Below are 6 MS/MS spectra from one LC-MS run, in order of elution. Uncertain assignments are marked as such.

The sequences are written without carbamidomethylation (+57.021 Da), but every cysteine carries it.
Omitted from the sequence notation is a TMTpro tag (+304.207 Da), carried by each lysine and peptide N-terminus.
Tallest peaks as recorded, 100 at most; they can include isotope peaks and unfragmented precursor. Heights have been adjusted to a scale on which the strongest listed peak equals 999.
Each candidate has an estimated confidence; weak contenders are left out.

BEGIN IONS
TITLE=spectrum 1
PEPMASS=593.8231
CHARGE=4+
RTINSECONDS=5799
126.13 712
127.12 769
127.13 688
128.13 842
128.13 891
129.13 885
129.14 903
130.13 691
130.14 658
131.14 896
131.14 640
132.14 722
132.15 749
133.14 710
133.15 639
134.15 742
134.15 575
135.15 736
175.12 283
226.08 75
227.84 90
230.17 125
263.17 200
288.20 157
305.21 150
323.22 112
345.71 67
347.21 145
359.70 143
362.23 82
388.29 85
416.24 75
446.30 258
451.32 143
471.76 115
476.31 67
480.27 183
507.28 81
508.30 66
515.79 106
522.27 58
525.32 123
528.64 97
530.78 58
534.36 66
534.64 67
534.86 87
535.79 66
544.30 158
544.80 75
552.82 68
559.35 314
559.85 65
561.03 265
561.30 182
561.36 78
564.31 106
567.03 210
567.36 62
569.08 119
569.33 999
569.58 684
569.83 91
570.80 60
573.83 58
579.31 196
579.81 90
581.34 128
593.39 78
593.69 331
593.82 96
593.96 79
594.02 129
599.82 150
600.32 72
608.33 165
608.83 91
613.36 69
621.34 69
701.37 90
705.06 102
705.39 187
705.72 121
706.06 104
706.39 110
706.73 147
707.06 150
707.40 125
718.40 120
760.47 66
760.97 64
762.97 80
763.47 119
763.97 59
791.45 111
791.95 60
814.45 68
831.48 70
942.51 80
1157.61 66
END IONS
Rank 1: GPKPEPPGSGS[+79.9663]PAPPRR
Est. probability: 0.70
Next best: GPKPEPPGS[+79.9663]GSPAPPRR, 0.20
These differ only in where the modification sits.
Organism: Homo sapiens
Annotation for the leading candidate: 175.12 [y1], 525.32 [y4], 263.17 [y4(2+)], 347.21 [y6(2+)], 362.23 [b1], 446.30 [b3(2+)], 559.35 [b5(2+)], 508.30 [y4-NH3], 530.78 [y11-H3PO4(2+)], 1157.61 [y12-H3PO4], 579.31 [y12-H3PO4(2+)], 791.45 [b11-H3PO4(2+)], 569.33 [p-H3PO4(4+)], 593.82 [p(4+)], 305.21 [cleaved tag], 126.13 [tag reporter], 127.12 [tag reporter], 127.13 [tag reporter], 128.13 [tag reporter], 128.13 [tag reporter], 129.13 [tag reporter], 129.14 [tag reporter], 130.13 [tag reporter], 130.14 [tag reporter], 131.14 [tag reporter], 131.14 [tag reporter], 132.14 [tag reporter], 132.15 [tag reporter], 133.14 [tag reporter], 133.15 [tag reporter], 134.15 [tag reporter], 134.15 [tag reporter], 135.15 [tag reporter], 559.85 [b5(2+) 13C], 569.58 [p-H3PO4(4+) 13C], 569.83 [p-H3PO4(4+) 13C2], 579.81 [y12-H3PO4(2+) 13C], 791.95 [b11-H3PO4(2+) 13C]

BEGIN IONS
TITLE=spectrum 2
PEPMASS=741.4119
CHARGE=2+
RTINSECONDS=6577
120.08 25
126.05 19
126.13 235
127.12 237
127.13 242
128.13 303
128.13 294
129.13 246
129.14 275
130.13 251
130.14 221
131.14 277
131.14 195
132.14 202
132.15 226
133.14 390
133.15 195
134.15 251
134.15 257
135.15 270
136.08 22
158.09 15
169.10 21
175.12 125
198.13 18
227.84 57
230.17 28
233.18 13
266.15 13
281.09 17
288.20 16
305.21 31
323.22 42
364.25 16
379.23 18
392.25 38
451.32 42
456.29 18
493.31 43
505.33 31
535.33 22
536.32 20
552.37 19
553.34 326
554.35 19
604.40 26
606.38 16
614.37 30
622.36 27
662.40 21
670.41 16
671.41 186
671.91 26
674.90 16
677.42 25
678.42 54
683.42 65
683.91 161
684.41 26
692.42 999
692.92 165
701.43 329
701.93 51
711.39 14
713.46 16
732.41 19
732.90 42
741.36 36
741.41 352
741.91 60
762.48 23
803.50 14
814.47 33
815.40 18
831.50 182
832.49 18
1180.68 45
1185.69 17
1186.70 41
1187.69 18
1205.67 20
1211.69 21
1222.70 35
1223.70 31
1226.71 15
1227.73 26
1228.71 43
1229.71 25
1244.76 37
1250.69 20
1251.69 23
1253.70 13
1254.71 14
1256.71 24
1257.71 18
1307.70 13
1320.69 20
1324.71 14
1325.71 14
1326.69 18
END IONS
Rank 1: SLTRS[+79.9663]PPAIR
Est. probability: 0.99
Next best: nothing close
PTMs: phosphorylation on S5
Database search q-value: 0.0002
Organism: Homo sapiens
Annotation: 175.12 [y1], 288.20 [y2], 456.29 [y4], 553.34 [y5], 392.25 [b1], 505.33 [b2], 606.38 [b3], 762.48 [b4], 1307.70 [b9], 158.09 [y1-NH3], 536.32 [y5-NH3], 622.36 [y6-H3PO4], 831.50 [b5-H3PO4], 364.25 [a1], 692.42 [p-H3PO4(2+)], 732.41 [p-H2O(2+)], 732.90 [p-NH3(2+)], 741.41 [p(2+)], 169.10 [internal PA], 266.15 [internal PPA], 379.23 [internal PPAI], 305.21 [cleaved tag], 126.13 [tag reporter], 127.12 [tag reporter], 127.13 [tag reporter], 128.13 [tag reporter], 128.13 [tag reporter], 129.13 [tag reporter], 129.14 [tag reporter], 130.13 [tag reporter], 130.14 [tag reporter], 131.14 [tag reporter], 131.14 [tag reporter], 132.14 [tag reporter], 132.15 [tag reporter], 133.14 [tag reporter], 133.15 [tag reporter], 134.15 [tag reporter], 134.15 [tag reporter], 135.15 [tag reporter], 554.35 [y5 13C], 692.92 [p-H3PO4(2+) 13C], 741.91 [p(2+) 13C]

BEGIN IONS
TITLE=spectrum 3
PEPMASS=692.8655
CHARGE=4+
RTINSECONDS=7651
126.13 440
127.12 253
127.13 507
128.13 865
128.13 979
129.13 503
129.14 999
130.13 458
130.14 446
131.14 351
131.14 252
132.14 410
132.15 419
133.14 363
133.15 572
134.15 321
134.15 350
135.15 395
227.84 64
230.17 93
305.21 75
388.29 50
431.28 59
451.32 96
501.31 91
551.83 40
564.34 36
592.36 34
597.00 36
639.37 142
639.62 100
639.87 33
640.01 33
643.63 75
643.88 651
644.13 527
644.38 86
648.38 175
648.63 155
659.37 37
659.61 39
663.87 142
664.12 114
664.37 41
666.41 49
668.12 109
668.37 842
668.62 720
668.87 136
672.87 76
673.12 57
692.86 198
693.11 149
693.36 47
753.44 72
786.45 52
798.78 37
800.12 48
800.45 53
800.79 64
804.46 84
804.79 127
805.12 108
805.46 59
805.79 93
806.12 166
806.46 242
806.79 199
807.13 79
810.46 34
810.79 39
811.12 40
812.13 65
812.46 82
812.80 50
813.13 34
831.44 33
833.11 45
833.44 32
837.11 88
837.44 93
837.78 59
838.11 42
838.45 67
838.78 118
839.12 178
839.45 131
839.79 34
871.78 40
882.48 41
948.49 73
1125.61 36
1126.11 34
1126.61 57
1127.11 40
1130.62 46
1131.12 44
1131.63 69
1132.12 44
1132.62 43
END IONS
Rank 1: LSSLRAS[+79.9663]TSKS[+79.9663]ESSQK
Est. probability: 0.70
Next best: LSSLRAS[+79.9663]TS[+79.9663]KSESSQK, 0.30
These differ only in where the modification sits.
Organism: Homo sapiens
Annotation for the leading candidate: 451.32 [y1], 666.41 [y3], 753.44 [y4], 882.48 [y5], 592.36 [b3], 431.28 [b5(2+)], 786.45 [y9-H3PO4(2+)], 501.31 [b7-H3PO4(2+)], 551.83 [b8-H3PO4(2+)], 668.37 [p-H3PO4(4+)], 692.86 [p(4+)], 305.21 [cleaved tag], 126.13 [tag reporter], 127.12 [tag reporter], 127.13 [tag reporter], 128.13 [tag reporter], 128.13 [tag reporter], 129.13 [tag reporter], 129.14 [tag reporter], 130.13 [tag reporter], 130.14 [tag reporter], 131.14 [tag reporter], 131.14 [tag reporter], 132.14 [tag reporter], 132.15 [tag reporter], 133.14 [tag reporter], 133.15 [tag reporter], 134.15 [tag reporter], 134.15 [tag reporter], 135.15 [tag reporter], 668.62 [p-H3PO4(4+) 13C], 668.87 [p-H3PO4(4+) 13C2], 693.11 [p(4+) 13C], 693.36 [p(4+) 13C2]

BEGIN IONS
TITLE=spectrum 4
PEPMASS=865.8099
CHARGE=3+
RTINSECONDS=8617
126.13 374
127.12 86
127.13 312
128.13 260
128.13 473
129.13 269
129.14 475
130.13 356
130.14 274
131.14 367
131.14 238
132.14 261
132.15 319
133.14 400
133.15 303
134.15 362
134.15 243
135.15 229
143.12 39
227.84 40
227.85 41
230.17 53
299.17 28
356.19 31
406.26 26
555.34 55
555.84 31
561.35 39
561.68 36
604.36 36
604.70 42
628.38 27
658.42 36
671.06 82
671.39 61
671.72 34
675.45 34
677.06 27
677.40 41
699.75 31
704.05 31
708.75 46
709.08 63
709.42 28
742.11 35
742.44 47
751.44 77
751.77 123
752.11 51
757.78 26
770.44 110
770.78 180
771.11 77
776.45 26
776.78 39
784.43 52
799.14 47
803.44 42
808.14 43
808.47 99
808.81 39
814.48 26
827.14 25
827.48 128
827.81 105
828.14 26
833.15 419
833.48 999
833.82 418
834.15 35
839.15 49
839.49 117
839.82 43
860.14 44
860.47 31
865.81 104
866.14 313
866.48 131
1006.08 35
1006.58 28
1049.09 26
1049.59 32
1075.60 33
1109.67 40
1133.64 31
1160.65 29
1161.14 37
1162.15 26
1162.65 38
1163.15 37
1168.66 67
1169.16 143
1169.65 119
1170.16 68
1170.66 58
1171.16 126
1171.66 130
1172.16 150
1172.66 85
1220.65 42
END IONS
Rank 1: TLRPLSHAKS[+79.9663]EAELQGLG
Est. probability: 0.99
Next best: nothing close
PTMs: phosphorylation on S10
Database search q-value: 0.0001
Organism: Homo sapiens
Annotation: 406.26 [b1], 675.45 [b3], 1109.67 [b7], 555.34 [b7(2+)], 356.19 [y4-H2O], 658.42 [b3-NH3], 1006.08 [b13-H3PO4(2+)], 833.15 [p-H3PO4(3+)], 860.14 [p-NH3(3+)], 865.81 [p(3+)], 126.13 [tag reporter], 127.12 [tag reporter], 127.13 [tag reporter], 128.13 [tag reporter], 128.13 [tag reporter], 129.13 [tag reporter], 129.14 [tag reporter], 130.13 [tag reporter], 130.14 [tag reporter], 131.14 [tag reporter], 131.14 [tag reporter], 132.14 [tag reporter], 132.15 [tag reporter], 133.14 [tag reporter], 133.15 [tag reporter], 134.15 [tag reporter], 134.15 [tag reporter], 135.15 [tag reporter], 555.84 [b7(2+) 13C], 833.48 [p-H3PO4(3+) 13C], 833.82 [p-H3PO4(3+) 13C2], 834.15 [p-H3PO4(3+) 13C3], 860.47 [p-NH3(3+) 13C], 866.14 [p(3+) 13C], 866.48 [p(3+) 13C2], 1006.58 [b13-H3PO4(2+) 13C]

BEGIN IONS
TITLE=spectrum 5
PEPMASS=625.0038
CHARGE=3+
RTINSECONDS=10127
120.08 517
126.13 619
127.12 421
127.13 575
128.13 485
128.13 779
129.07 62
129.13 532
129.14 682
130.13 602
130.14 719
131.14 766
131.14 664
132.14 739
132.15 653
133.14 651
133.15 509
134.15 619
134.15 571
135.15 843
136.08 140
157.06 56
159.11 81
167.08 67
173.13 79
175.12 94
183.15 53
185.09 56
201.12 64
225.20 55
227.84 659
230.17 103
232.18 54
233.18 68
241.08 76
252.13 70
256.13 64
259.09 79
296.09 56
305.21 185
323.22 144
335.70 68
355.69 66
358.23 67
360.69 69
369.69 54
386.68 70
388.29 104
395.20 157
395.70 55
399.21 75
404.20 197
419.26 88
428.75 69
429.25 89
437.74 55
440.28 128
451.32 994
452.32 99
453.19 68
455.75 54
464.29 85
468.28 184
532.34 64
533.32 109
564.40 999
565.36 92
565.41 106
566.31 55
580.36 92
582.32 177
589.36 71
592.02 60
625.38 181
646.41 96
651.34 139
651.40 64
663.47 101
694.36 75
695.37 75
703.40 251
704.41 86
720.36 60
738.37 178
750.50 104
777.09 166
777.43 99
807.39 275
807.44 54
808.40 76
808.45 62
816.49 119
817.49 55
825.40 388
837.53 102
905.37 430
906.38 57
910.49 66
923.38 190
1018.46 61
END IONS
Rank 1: YNS[+79.9663]SSISSVLK
Est. probability: 0.95
Next best: nothing close
PTMs: phosphorylation on S3
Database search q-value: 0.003
Organism: Homo sapiens
Annotation: 451.32 [y1], 564.40 [y2], 663.47 [y3], 750.50 [y4], 837.53 [y5], 468.28 [b1], 582.32 [b2], 923.38 [b5], 694.36 [y10-H2O(2+)], 651.34 [b3-H3PO4], 738.37 [b4-H3PO4], 825.40 [b5-H3PO4], 905.37 [b5-H2O], 1018.46 [b6-H2O], 440.28 [a1], 136.08 [imm Y], 305.21 [cleaved tag], 126.13 [tag reporter], 127.12 [tag reporter], 127.13 [tag reporter], 128.13 [tag reporter], 128.13 [tag reporter], 129.13 [tag reporter], 129.14 [tag reporter], 130.13 [tag reporter], 130.14 [tag reporter], 131.14 [tag reporter], 131.14 [tag reporter], 132.14 [tag reporter], 132.15 [tag reporter], 133.14 [tag reporter], 133.15 [tag reporter], 134.15 [tag reporter], 134.15 [tag reporter], 135.15 [tag reporter], 452.32 [y1 13C], 565.41 [y2 13C], 906.38 [b5-H2O 13C]
Probable second peptide in the scan: NIGNLFEEAEK [z=3] - 532.34 [b2], 580.36 [y2], 589.36 [b3], 651.40 [y3], 703.40 [b4], 816.49 [b5]

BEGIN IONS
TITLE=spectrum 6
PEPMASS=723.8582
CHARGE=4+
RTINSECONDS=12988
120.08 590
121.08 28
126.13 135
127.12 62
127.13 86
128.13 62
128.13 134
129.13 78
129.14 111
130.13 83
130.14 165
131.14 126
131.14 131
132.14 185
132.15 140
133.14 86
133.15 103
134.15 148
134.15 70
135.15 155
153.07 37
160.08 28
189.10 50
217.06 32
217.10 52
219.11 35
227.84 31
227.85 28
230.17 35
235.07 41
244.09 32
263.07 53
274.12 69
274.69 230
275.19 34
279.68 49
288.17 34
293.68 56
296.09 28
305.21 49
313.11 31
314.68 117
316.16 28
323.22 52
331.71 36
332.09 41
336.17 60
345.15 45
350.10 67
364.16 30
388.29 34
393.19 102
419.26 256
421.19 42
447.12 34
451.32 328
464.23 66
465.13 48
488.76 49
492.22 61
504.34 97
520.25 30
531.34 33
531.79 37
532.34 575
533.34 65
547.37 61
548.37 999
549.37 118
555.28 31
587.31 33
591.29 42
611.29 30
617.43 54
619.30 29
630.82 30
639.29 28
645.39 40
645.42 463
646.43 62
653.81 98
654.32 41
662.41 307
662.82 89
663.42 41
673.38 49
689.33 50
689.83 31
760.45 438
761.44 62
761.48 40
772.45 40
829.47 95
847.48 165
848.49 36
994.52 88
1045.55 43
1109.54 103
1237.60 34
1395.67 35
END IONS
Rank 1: NLIDSM[+15.9949]DQSAFAGFS[+79.9663]FVNPK
Est. probability: 0.95
Next best: NLIDSM[+15.9949]DQS[+79.9663]AFAGFSFVNPK, 0.05
These differ only in where the modification sits.
PTMs: oxidation on M6 and phosphorylation on S15
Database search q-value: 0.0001
Organism: Homo sapiens
Annotation for the leading candidate: 451.32 [y1], 548.37 [y2], 274.69 [y2(2+)], 662.41 [y3], 331.71 [y3(2+)], 761.48 [y4], 419.26 [b1], 532.34 [b2], 645.42 [b3], 760.45 [b4], 847.48 [b5], 994.52 [b6], 1109.54 [b7], 1237.60 [b8], 1395.67 [b10], 645.39 [y3-NH3], 829.47 [b5-H2O], 1045.55 [b7-CH4SO], 504.34 [a2], 617.43 [a3], 217.06 [internal SM[+15.9949]-H2O], 219.11 [internal AF], 235.07 [internal SM[+15.9949]], 244.09 [internal DQ], 263.07 [internal M[+15.9949]D], 332.09 [internal DSM[+15.9949]-H2O], 350.10 [internal DSM[+15.9949]], 465.13 [internal DSM[+15.9949]D], 120.08 [imm F], 305.21 [cleaved tag], 126.13 [tag reporter], 127.12 [tag reporter], 127.13 [tag reporter], 128.13 [tag reporter], 128.13 [tag reporter], 129.13 [tag reporter], 129.14 [tag reporter], 130.13 [tag reporter], 130.14 [tag reporter], 131.14 [tag reporter], 131.14 [tag reporter], 132.14 [tag reporter], 132.15 [tag reporter], 133.14 [tag reporter], 133.15 [tag reporter], 134.15 [tag reporter], 134.15 [tag reporter], 135.15 [tag reporter], 121.08 [imm F 13C], 275.19 [y2(2+) 13C], 533.34 [b2 13C], 549.37 [y2 13C], 646.43 [b3 13C], 663.42 [y3 13C], 848.49 [b5 13C]

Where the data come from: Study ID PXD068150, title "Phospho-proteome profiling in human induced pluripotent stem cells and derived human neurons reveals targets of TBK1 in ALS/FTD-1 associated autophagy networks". Organism(s): Homo sapiens. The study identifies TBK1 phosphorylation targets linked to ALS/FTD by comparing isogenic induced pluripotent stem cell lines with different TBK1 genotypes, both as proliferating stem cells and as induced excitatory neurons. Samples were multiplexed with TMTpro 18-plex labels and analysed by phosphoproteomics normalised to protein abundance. Digested with trypsin. The experiment used HCD for fragmentation.